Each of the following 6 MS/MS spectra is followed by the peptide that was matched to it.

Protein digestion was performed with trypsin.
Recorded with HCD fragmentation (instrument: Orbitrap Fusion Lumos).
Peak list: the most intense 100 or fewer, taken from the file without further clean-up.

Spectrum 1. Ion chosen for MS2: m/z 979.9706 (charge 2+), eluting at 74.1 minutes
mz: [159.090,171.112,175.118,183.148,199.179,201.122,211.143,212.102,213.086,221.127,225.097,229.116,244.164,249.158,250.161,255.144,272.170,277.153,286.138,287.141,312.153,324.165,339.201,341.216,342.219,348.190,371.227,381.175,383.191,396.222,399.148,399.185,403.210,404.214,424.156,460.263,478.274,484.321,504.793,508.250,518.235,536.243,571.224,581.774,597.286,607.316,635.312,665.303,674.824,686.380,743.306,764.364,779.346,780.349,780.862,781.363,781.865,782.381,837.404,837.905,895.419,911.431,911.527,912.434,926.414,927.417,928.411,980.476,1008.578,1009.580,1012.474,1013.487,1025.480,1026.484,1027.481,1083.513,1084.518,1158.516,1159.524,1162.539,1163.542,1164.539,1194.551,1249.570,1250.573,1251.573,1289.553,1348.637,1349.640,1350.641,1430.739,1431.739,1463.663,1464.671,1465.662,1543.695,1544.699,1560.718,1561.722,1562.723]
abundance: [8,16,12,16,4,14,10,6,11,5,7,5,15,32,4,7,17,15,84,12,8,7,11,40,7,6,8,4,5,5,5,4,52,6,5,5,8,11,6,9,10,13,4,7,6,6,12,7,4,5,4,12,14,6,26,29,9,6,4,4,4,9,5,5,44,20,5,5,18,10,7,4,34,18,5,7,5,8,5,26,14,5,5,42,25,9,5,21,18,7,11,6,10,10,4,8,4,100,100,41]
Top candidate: GIDIPDVSHVFNFDMPR
Estimated confidence: 99%
Molecular formula: C88H131N23O26S | Monoisotopic mass: 1957.9356 Da | Intensity explained: 73% | Backbone bonds with an ion: 15 of 16 | Stretches of unproven order: G1-I2
Peak labels: y13 (1560.718); y13 iso1 (1561.722); b3 (286.138); y3 (403.210); y7 (926.414); y10 (1249.570); y13 iso2 (1562.723); y8 (1025.480); y13^2+ iso1 (781.363); y13^2+ (780.862); y9 (1162.539); y10 iso1 (1250.573); y11 (1348.637); y7 iso1 (927.417); y11 iso1 (1349.640); y8 iso1 (1026.484); y2 (272.170); b2 (171.112); internal-IP-CO (183.148); internal-ID-CO (201.122); y6 (779.346); y9 iso1 (1163.542); internal-PDVSH (536.243); y1 (175.118); internal-PDVSHV (635.312); b3 iso1 (287.141); internal-PD (213.086); y4 (518.235); y12 (1463.663); y12 iso1 (1464.671); internal-IP (211.143); y13^2+ iso2 (781.865); y10 iso2 (1251.573); internal-VFNF (508.250); y13-NH3 (1543.695); internal-PDV (312.153); y2-NH3 (255.144); y11 iso2 (1350.641); internal-VSH (324.165); internal-SH (225.097); y9^2+ (581.774); y5 (665.303); y3 iso1 (404.214); y6 iso1 (780.349); y8 iso2 (1027.481); y9 iso2 (1164.539); internal-ID (229.116); y13-NH3 iso1 (1544.699); internal-PDVS (399.185); y14^2+ iso1 (837.905); y12 iso2 (1465.662); y14^2+ (837.404); y11^2+ (674.824)

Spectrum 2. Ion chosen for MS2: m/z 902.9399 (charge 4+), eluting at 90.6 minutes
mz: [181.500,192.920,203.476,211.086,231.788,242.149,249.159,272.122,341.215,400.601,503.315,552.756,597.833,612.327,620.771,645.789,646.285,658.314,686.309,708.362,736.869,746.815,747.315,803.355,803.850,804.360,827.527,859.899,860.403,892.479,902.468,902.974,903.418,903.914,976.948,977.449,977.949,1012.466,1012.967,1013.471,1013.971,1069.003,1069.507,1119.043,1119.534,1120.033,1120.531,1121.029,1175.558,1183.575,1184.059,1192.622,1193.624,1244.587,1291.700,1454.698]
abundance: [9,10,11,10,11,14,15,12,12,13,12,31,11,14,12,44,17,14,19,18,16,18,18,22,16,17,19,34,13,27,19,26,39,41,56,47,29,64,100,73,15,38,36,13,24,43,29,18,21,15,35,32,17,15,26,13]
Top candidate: FGEANAILAGDALQTLAFSILSDADMPEVSDRDR
Estimated confidence: 90%
Molecular formula: C155H246N42O55S | Monoisotopic mass: 3607.7464 Da | Intensity explained: 59% | Backbone bonds with an ion: 9 of 33 | Stretches of unproven order: F1-Q14, F18-S19, S22-D23, A24-D25, M26-R34
Peak labels: y18^2+ iso1 (1012.967); y18^2+ iso2 (1013.471); y18^2+ (1012.466); y17^2+ (976.948); y17^2+ iso1 (977.449); y11^2+ (645.789); y20^2+ iso1 (1120.033); y19^2+ (1069.003); y19^2+ iso1 (1069.507); y15^2+ (859.899); y9^2+ (552.756); y17^2+ iso2 (977.949); y20^2+ iso2 (1120.531); y20^2+ (1119.534); y14^2+ (803.355); b7-NH3 (686.309); y20^2+ iso3 (1121.029); y13^2+ iso1 (747.315); y13^2+ (746.815); y11^2+ iso1 (646.285); y14^2+ iso1 (803.850); y18^2+ iso3 (1013.971); internal-LAG (242.149); y15^2+ iso1 (860.403)

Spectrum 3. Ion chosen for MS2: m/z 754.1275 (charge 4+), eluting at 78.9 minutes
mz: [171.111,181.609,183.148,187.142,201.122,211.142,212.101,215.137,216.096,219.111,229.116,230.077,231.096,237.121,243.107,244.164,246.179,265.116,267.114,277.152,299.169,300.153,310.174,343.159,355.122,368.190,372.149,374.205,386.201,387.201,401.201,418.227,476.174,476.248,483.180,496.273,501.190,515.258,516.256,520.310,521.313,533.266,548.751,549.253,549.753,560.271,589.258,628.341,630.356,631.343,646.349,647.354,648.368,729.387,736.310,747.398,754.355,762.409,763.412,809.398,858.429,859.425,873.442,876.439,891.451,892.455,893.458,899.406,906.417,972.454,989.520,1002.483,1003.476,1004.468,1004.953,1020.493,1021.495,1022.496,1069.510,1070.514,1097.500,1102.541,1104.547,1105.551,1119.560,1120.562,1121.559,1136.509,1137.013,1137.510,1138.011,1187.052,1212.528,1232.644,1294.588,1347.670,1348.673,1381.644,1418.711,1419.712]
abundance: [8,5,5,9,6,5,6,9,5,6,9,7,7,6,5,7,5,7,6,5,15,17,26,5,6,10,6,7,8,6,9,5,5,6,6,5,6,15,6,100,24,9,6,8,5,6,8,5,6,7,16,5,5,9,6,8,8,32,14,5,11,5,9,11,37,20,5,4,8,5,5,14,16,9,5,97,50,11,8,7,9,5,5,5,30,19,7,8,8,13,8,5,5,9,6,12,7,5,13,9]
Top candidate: AVQSFLTELDNYTLADLVEENQPLYK
Estimated confidence: 99%
Molecular formula: C136H209N31O46 | Monoisotopic mass: 3012.4968 Da | Intensity explained: 78% | Backbone bonds with an ion: 20 of 25 | Stretches of unproven order: A1-V2, N11-Y12, T13-L14, P23-L24, Y25-K26
Peak labels: y4 (520.310); y8 (1020.493); y8 iso1 (1021.495); y7 (891.451); y6 (762.409); y9 (1119.560); y2 (310.174); y4 iso1 (521.313); y7 iso1 (892.455); y9 iso1 (1120.562); internal-LAD (300.153); b6 (646.349); b5-H2O (515.258); b3 (299.169); y6 iso1 (763.412); y8-H2O (1002.483); y12 (1418.711); y11 (1347.670); y8 iso2 (1022.496); b8 (876.439); b8-H2O (858.429); b4-H2O (368.190); b5 (533.266); internal-TLAD (401.201); internal-LD (229.116); b7-H2O (729.387); y12 iso1 (1419.712); internal-LT-CO (187.142); y10 (1232.644); y7-H2O (873.442); internal-LT (215.137); b4 (386.201); b7 (747.398); b2 (171.111); y11 iso1 (1348.673); y5-NH3 (631.343); internal-DN (230.077); internal-PLY (374.205); y9 iso2 (1121.559); internal-TE (231.096); internal-YT (265.116); b5-H2O iso1 (516.256); internal-QSFL (476.248); internal-LD-CO (201.122); internal-EENQ (501.190); internal-ENQ (372.149); internal-YT-CO (237.121); internal-NQ (243.107); y5 (648.368); internal-PL (211.142); b9 (989.520); y7 iso2 (893.458); internal-LY (277.152); b6 iso1 (647.354); b10 (1104.547); internal-QS (216.096); internal-PL-CO (183.148); b12 (1381.644); b6-H2O (628.341); internal-LDN (343.159); b8-H2O iso1 (859.425); b10 iso1 (1105.551); y9-NH3 (1102.541)

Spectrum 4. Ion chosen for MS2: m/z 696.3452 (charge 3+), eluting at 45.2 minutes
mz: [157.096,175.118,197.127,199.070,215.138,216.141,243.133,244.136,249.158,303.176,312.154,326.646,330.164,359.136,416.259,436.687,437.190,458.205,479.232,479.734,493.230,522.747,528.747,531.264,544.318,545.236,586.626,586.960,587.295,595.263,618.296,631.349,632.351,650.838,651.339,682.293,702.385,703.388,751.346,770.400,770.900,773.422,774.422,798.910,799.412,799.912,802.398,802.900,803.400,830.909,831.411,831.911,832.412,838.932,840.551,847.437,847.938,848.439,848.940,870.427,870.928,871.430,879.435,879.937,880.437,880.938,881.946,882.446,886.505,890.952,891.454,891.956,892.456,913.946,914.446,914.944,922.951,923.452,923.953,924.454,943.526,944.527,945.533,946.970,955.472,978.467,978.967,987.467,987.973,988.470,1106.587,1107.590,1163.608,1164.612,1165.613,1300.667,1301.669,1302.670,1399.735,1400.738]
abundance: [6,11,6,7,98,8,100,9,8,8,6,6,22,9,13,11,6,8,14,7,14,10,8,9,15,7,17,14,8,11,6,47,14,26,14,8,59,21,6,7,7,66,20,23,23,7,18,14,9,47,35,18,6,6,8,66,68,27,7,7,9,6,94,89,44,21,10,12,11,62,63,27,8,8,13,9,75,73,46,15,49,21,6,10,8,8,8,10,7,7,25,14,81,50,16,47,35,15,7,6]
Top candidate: LESPGGM(+15.99)VHGYGLAASQLQR
Estimated confidence: 99%
Molecular formula: C89H143N27O29S | Monoisotopic mass: 2086.0266 Da | Intensity explained: 92% | Backbone bonds with an ion: 18 of 19 | Stretches of unproven order: G6-M7
Peak labels: b2 (243.133); a2 (215.138); y17^2+ (879.435); y17^2+ iso1 (879.937); y11 (1163.608); y18^2+ (922.951); y18^2+ iso1 (923.452); y17-CH4SO^2+ iso1 (847.938); y7 (773.422); y17-CH4SO^2+ (847.437); y18-CH4SO^2+ iso1 (891.454); y18-CH4SO^2+ (890.952); y6 (702.385); y11 iso1 (1164.612); y9 (943.526); y5 (631.349); y16^2+ (830.909); y12 (1300.667); y18^2+ iso2 (923.953); y17^2+ iso2 (880.437); y12 iso1 (1301.669); y16^2+ iso1 (831.411); y17-CH4SO^2+ iso2 (848.439); y18-CH4SO^2+ iso2 (891.956); y12^2+ (650.838); y10 (1106.587); y16-CH4SO^2+ iso1 (799.412); y16-CH4SO^2+ (798.910); b3 (330.164); y17^2+ iso3 (880.938); y9 iso1 (944.527); y6 iso1 (703.388); y7 iso1 (774.422); y16^2+ iso2 (831.911); y15^2+ (802.398); y17^3+ (586.626); y11 iso2 (1165.613); y12 iso2 (1302.670); y4 (544.318); y18^2+ iso3 (924.454); y17^3+ iso1 (586.960); y5 iso1 (632.351); y12^2+ iso1 (651.339); y10 iso1 (1107.590); y15^2+ iso1 (802.900); y18-NH3^2+ (914.446); y3 (416.259); y8 (886.505); internal-PGGM(+15.99)VH (595.263); y1 (175.118); y19^2+ (987.467); y15^2+ iso2 (803.400); b2 iso1 (244.136); y18-NH3^2+ iso1 (914.944); internal-PGGM(+15.99) (359.136); y17-NH3^2+ (870.928); y19-CH4SO^2+ (955.472); y19-H2O^2+ (978.467); internal-PGGM(+15.99)V (458.205); y2 (303.176); a2 iso1 (216.141); y17^3+ iso2 (587.295); y18-CH4SO^2+ iso3 (892.456); y19-H2O^2+ iso1 (978.967); y18-H2O^2+ (913.946); y13 (1399.735); y17-CH4SO^2+ iso3 (848.940); y19^2+ iso1 (987.973); y16-CH4SO^2+ iso2 (799.912); y15-CH4SO^2+ (770.400); y19^2+ iso2 (988.470); y15-CH4SO^2+ iso1 (770.900); y17-H2O^2+ (870.427); y16^2+ iso3 (832.412); b3-H2O (312.154); y17-NH3^2+ iso1 (871.430); y13 iso1 (1400.738); y9 iso2 (945.533)

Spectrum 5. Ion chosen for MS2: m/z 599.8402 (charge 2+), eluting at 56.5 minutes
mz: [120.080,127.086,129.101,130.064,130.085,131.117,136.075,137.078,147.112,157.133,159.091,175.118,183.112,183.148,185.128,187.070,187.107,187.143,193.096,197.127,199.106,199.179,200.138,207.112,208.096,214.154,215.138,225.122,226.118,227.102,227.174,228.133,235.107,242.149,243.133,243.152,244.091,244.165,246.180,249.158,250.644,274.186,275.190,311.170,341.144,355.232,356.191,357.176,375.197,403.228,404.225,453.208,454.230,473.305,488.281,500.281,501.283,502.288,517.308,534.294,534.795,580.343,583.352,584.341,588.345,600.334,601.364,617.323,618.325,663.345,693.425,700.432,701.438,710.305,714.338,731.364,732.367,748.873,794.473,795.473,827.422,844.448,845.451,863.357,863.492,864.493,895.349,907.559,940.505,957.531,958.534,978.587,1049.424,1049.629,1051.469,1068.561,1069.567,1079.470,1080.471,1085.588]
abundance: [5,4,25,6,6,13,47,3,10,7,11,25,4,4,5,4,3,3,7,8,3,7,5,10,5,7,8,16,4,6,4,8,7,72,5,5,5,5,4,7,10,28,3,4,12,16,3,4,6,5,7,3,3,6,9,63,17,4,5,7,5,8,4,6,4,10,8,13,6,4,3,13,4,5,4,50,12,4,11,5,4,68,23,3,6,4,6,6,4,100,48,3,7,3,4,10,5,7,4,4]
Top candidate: LQIINELAER
Estimated confidence: 99%
Molecular formula: C52H91N15O17 | Monoisotopic mass: 1197.6717 Da | Intensity explained: 52% | Backbone bonds with an ion: 8 of 9 | Stretches of unproven order: A8-E9
Peak labels: y8 (957.531); b2 (242.149); y7 (844.448); y6 (731.364); y8 iso1 (958.534); y1 (175.118); y7 iso1 (845.451); b3 (355.232); b2-NH3 (225.122); y5 (617.323); y6 iso1 (732.367); y9-NH3 (1068.561); y4 (488.281); internal-IN (228.133); internal-EL-CO (215.138); internal-LA-CO (157.133); y9-H2O^2+ (534.294); a2 (214.154); internal-II-CO (199.179); y5 iso1 (618.325); y3 (375.197); y9-NH3 iso1 (1069.567); internal-LA (185.128); b2 iso1 (243.152); internal-EL (243.133); y9-H2O^2+ iso1 (534.795); internal-IN-CO (200.138); internal-NE (244.091); y9 (1085.588); y6-NH3 (714.338); y8-NH3 (940.505); y7-NH3 (827.422); internal-INE (357.176); internal-II (227.174)

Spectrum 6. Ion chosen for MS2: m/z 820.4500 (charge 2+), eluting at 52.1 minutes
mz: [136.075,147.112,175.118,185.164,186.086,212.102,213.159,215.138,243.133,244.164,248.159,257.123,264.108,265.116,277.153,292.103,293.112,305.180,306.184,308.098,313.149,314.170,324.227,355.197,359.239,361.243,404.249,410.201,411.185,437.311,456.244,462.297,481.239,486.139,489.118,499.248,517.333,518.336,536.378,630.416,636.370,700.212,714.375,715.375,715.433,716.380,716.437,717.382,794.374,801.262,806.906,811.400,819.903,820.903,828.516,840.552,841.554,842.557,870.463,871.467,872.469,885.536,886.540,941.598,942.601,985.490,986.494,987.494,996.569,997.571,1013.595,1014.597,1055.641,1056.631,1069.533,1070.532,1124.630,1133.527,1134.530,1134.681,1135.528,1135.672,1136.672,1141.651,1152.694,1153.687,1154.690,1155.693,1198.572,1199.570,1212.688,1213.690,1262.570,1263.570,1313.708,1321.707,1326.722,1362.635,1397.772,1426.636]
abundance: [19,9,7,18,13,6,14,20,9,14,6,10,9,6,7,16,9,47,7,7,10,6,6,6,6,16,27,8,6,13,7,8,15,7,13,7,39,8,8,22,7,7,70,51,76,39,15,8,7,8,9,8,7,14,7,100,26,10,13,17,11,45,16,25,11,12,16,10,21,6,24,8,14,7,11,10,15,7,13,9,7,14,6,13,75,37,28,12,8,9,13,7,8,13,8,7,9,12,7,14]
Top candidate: EIANAQQGLPSGITLK
Estimated confidence: 99%
Molecular formula: C71H122N20O24 | Monoisotopic mass: 1638.8941 Da | Intensity explained: 26% | Backbone bonds with an ion: 10 of 15 | Stretches of unproven order: E1-I2, P10-I13, T14-L15
Peak labels: y7 (715.433); y9 (885.536); y10 (1013.595); y10-NH3 (996.569); a2 (215.138); y9 iso1 (886.540); y3 (361.243); y7 iso1 (716.437); y11-NH3 (1124.630); b5-H2O (481.239); y11 (1141.651); y12 (1212.688); internal-ANA (257.123); y1 (147.112); b2 (243.133); y13 (1326.722); y10 iso1 (1014.597); b4-H2O (410.201); y8 (828.516); y12 iso1 (1213.690); b8-H2O (794.374); b5 (499.248); y14 (1397.772); internal-PSGIT (456.244); b4-NH3 (411.185); internal-GLPS (355.197); b3 (314.170); y10-NH3 iso1 (997.571)